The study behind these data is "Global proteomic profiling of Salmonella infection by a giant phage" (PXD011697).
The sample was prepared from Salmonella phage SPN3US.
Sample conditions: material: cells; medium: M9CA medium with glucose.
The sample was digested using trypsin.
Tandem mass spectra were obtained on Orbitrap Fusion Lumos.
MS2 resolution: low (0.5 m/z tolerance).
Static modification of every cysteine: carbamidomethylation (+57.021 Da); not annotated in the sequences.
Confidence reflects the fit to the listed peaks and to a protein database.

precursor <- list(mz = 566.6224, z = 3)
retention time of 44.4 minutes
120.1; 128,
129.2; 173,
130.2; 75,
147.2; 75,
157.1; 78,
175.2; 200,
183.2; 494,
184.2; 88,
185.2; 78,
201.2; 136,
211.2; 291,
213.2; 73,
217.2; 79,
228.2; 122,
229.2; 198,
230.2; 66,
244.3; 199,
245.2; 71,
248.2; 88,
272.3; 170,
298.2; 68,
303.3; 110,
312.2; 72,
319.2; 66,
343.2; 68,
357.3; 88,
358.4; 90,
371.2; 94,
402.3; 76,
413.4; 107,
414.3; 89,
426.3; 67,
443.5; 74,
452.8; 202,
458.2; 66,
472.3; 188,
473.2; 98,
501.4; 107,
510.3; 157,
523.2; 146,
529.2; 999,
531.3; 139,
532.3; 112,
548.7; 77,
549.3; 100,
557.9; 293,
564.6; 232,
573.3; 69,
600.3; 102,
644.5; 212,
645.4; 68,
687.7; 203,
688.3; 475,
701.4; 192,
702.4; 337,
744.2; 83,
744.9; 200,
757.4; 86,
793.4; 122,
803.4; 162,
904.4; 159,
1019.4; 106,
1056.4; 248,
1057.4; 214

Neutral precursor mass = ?
1696.845 Da, the result of (m/z minus 1.00728) times 3.

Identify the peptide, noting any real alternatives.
{"IPLSCAPDEDKTVPR": "99%"}

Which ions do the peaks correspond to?
y9^2 or y14^3 at 529.2, a2 at 183.2, b2 at 211.2, y9 at 1056.4, y10^2 at 564.6, y11^2 at 644.5, y1 at 175.2, y4 at 472.3, y2 at 272.3, y5 at 600.3, y3 at 371.2, y6^2 at 358.4, y1-H2O at 157.1